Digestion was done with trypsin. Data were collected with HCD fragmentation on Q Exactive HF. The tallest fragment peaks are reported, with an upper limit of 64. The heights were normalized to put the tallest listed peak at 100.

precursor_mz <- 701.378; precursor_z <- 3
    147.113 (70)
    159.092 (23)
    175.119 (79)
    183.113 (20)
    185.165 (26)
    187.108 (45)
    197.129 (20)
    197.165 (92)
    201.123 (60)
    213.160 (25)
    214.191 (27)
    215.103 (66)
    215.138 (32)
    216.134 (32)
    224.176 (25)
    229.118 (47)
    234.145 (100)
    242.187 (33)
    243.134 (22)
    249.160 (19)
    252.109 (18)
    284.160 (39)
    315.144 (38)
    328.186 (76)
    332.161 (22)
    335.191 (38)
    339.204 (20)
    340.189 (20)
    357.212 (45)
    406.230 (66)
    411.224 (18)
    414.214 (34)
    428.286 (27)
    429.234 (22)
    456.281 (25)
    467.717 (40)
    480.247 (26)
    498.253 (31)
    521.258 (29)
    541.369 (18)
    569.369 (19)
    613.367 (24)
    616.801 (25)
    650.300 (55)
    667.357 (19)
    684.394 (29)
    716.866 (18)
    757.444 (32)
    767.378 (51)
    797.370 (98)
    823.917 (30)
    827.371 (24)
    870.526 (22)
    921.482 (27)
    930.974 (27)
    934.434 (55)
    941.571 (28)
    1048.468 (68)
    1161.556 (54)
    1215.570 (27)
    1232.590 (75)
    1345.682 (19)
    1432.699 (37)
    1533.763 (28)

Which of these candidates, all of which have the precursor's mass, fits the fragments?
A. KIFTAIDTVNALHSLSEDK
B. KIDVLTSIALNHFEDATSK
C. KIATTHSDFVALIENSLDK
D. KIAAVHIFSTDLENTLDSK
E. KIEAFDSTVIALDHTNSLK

B, sequence KIDVLTSIALNHFEDATSK. Matched b and y ions by option: 3 for A, 27 for B, 3 for C, 4 for D and 3 for E.

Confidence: very strong, 99%
Peak annotations:
147.113 → y1 +K
234.145 → y2 +S
335.191 → y3 +T
406.230 → y4 +A
521.258 → y5 +D
650.300 → y6 +E
797.370 → y7 +F
934.434 → y8 +H
467.717 → y8^2
1048.468 → y9 +N
1161.556 → y10 +L
1232.590 → y11 +A
616.801 → y11^2
1345.682 → y12 +I
1432.699 → y13 +S
716.866 → y13^2
1533.763 → y14 +T
767.378 → y14^2
823.917 → y15^2 +L
930.974 → y17^2 +DV
242.187 → b2 +KI
357.212 → b3 +D
456.281 → b4 +V
569.369 → b5 +L
757.444 → b7 +TS
870.526 → b8 +I
941.571 → b9 +A
216.134 → y2-18
159.092 → y3-18^2
1215.570 → y11-17
224.176 → b2-18
339.204 → b3-18
340.189 → b3-17
214.191 → a2
428.286 → a4
541.369 → a5
183.113 → int SI-18
185.165 → int VL-28
187.108 → int DV-28
197.129 → int LT-18
201.123 → int SI
213.160 → int VL
215.103 → int DV
215.138 → int LT
229.118 → int ID
252.109 → int NH
328.186 → int IDV
429.234 → int DVLT